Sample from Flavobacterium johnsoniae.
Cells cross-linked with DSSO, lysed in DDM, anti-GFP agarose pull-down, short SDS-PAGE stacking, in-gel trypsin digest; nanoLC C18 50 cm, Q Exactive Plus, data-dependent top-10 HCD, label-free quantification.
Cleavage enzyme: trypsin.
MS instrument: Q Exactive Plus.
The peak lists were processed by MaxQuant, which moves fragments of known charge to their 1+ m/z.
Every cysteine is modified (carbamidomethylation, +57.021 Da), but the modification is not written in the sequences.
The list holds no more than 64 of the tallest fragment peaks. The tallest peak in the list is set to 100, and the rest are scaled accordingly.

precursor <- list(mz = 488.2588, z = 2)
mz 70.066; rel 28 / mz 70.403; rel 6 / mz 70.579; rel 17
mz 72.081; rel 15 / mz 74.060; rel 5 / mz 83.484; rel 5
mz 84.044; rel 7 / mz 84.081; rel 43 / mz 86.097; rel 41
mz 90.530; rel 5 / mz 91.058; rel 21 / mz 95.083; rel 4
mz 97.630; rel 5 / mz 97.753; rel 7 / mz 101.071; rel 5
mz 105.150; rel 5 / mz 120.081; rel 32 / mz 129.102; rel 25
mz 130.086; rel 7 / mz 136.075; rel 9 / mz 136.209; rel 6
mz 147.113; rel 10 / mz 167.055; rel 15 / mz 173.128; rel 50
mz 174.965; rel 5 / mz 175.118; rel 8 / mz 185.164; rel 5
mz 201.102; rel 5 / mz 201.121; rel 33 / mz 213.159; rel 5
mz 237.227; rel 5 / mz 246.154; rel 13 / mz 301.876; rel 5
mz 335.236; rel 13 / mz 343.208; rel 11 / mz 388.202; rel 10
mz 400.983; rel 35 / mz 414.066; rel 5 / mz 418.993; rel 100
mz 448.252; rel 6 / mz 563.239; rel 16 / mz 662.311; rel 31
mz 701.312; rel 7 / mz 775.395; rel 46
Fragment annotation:
y1 +R: 175.118
y2 +A: 246.154
y5 +SDD: 563.239
y6 +V: 662.311
y7 +I: 775.395
y7 2+: 388.202
b2 +TV: 201.121
a1: 74.060
a2: 173.128
immonium V: 72.081
immonium L/I: 86.097
Rank 1: TVIVSDDAR
ID confidence: 99%
Calculated mass: 974.5033 Da
Error: -0.2 ppm
Source protein: Candidate alpha-glucosidase Glycoside hydrolase family 97 (Fjoh_4429, A5FBI0)
Position in protein: 268-276
Organism: Flavobacterium johnsoniae
Order not fixed by the main ion series: T1-V2, S5-D7